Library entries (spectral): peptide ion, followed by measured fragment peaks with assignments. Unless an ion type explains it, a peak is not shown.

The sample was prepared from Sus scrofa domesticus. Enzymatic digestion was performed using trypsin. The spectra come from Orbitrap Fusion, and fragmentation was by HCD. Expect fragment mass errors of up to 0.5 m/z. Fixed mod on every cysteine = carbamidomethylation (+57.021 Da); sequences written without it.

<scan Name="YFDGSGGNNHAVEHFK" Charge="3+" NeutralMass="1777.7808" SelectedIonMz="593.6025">
<mz>120.15 129.03 136.06 147.17 283.12 294.13 311.04 426.14 431.45 659.41 677.53 730.44 731.43 735.30 867.43</mz>
<intensity>9 17 100 14 52 15 9 3 18 8 11 9 5 8 5</intensity>
<annotation>"Imm-F" "y(1)-H2O" "Imm-Y" "y(1)" "a(2)" "y(2)" "b(2)" "b(3)" "y(3)" "y(5)" "y(13)²⁺" "y(6)" "y(6)+i" "y(14)²⁺" "y(7)"</annotation>
</scan>
Estimated probability: 0.99

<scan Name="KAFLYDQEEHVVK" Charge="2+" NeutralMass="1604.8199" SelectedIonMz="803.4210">
<mz>129.03 136.15 147.16 182.13 200.10 246.20 329.27 330.21 347.19 460.29 482.37 611.39 623.29 624.32 631.46 738.41 739.37 868.47 983.64 1124.60 1125.52 1128.51 1146.51 1259.69 1260.68 1261.65 1406.71</mz>
<intensity>100 19 20 18 13 51 15 16 15 39 18 15 22 12 42 32 43 16 28 29 18 14 29 14 14 20 12</intensity>
<annotation>"y(1)-H2O" "Imm-Y" "y(1)" "b(2)-H2O" "b(2)" "y(2)" "b(3)-H2O" "b(3)-NH3" "b(3)" "b(4)" "y(4)" "y(5)" "b(5)" "b(5)+i" "b(10)²⁺" "b(6)" "y(12)²⁺" "y(7)" "y(8)" "b(9)" "b(9)+i" "y(9)-H2O" "y(9)" "y(10)" "y(10)+i" "b(10)" "y(11)"</annotation>
</scan>
Estimated probability: 0.99

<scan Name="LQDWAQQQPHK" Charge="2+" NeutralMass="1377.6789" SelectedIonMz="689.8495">
<mz>147.04 159.11 225.07 242.19 266.21 284.07 357.21 381.15 382.19 509.21 637.47 765.42 836.50 1022.61 1120.60 1137.60 1138.50</mz>
<intensity>25 13 100 32 7 9 20 48 14 11 7 15 17 15 19 35 14</intensity>
<annotation>"y(1)" "Imm-W" "b(2)-NH3" "b(2)" "y(2)-H2O" "y(2)" "b(3)" "y(3)" "y(3)+i" "y(4)" "y(5)" "y(6)" "y(7)" "y(8)" "y(9)-NH3" "y(9)" "y(9)+i"</annotation>
</scan>
Estimated probability: 0.99